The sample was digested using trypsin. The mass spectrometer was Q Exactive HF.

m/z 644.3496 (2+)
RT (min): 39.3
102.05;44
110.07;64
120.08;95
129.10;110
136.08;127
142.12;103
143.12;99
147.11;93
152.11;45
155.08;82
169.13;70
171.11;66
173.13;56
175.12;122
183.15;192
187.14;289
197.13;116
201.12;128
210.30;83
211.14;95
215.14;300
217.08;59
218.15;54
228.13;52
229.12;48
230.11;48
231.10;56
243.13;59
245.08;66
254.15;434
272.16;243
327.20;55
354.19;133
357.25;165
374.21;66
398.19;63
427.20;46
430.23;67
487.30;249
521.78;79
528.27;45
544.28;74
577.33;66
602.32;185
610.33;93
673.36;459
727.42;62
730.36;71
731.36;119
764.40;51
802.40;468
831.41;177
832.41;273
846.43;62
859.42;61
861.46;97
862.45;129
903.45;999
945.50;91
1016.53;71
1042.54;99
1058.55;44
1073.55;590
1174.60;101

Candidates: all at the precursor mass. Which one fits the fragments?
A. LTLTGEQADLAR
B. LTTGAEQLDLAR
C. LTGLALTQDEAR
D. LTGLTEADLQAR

Answer: D
Matched b and y ion counts: 8 for A, 5 for B, 9 for C and 13 for D.

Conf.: confident
Ion assignments:
  102.05 E immonium
  143.12 GL-CO internal
  171.11 GL internal
  175.12 y1
  187.14 a2
  197.13 b2-H2O
  201.12 DL-CO internal
  215.14 b2
  229.12 DL internal
  231.10 TE internal
  254.15 b3-H2O
  272.16 b3
  374.21 y3
  487.30 y4
  528.27 y10-H2O++
  602.32 y5
  673.36 y6
  802.40 y7
  903.45 y8
  1016.53 y9
  1042.54 b10
  1073.55 y10
  1174.60 y11